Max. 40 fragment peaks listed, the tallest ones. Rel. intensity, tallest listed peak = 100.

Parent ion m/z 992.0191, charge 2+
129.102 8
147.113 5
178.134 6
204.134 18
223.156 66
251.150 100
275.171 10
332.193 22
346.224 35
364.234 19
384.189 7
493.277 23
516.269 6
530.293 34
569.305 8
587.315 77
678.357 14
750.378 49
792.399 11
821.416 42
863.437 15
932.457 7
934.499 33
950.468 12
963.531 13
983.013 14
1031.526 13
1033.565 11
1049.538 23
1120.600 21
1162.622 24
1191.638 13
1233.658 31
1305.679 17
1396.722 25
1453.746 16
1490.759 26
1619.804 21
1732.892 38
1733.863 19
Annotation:
147.113  y1+ +K
204.134  y2+ +G
275.171  y3+ +A
332.193  y4+ +G
530.293  y6+ +PT
587.315  y7+ +G
750.378  y8+ +Y
821.416  y9+ +A
934.499  y10+ +L
1033.565  y11+ +V
1120.600  y12+ +S
1191.638  y13+ +A
1305.679  y14+ +N
1490.759  y16+ +GQ
1619.804  y17+ +E
1732.892  y18+ +L
251.150  b2+ +HL
364.234  b3+ +L
493.277  b4+ +E
678.357  b6+ +GQ
792.399  b7+ +N
863.437  b8+ +A
950.468  b9+ +S
1049.538  b10+ +V
1162.622  b11+ +L
1233.658  b12+ +A
1396.722  b13+ +Y
1453.746  b14+ +G
129.102  y1-H2O+
569.305  y7-H2O+
346.224  b3-H2O+
932.457  b9-H2O+
1031.526  b10-H2O+
516.269  b10-H2O++
223.156  a2+
983.013  prec-H2O++
384.189  int PTGAG
Peptide: HLLEGQNASVLAYGPTGAGK 0.99
Monoisotopic mass: 1982.0221 Da; Share of listed intensity explained: 96%; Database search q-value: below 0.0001; Source protein: Kinesin-like protein KIF22 (KIF22, Q14807); Location: 114-133; Residues whose order the peaks leave open: H1-L2, G5-Q6, P15-T16

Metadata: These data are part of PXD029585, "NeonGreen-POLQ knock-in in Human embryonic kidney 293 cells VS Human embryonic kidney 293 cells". Sample: Homo sapiens. Digest: trypsin. The instrument in this experiment was Orbitrap Exploris 480; ions were fragmented by HCD.